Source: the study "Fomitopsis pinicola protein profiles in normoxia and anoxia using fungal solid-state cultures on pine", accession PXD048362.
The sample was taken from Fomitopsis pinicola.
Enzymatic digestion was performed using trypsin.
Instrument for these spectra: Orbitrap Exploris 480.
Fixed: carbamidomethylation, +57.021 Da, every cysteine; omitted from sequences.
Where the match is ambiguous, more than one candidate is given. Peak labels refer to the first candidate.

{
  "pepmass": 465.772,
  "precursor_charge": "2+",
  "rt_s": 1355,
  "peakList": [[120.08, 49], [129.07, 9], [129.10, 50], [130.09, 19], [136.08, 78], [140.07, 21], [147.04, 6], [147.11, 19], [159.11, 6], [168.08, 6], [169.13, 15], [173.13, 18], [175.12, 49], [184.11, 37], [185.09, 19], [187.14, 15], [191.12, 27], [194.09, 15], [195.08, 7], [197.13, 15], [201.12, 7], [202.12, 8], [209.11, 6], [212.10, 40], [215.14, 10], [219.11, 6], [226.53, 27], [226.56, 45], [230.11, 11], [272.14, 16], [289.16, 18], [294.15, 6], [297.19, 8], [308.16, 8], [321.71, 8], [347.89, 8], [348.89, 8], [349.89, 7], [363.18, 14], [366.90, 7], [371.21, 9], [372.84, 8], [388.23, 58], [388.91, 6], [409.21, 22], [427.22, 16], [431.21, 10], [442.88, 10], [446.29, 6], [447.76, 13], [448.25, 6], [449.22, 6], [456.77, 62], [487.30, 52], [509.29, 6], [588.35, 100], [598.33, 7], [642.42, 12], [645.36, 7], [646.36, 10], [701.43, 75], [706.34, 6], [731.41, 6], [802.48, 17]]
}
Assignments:
588.35  y5
701.43  y6
456.77  prec-H2O^2+
388.23  y3
487.30  y4
175.12  y1
212.10  b2-H2O
173.13  TV-CO internal
289.16  y2
802.48  y7
272.14  y2-NH3
427.22  b4-NH3
187.14  TL-CO internal
197.13  TL-H2O internal
230.11  b2
215.14  TL internal
371.21  y3-NH3
202.12  a2
201.12  TV internal
Proposed peptide: QTLTVVNR
Certainty: 99%
PTMs: none
Calculated monoisotopic mass: 929.5294 Da
Share of listed intensity explained: 47%
Neutral mass: 929.529 Da
Order not fixed by the main ion series: none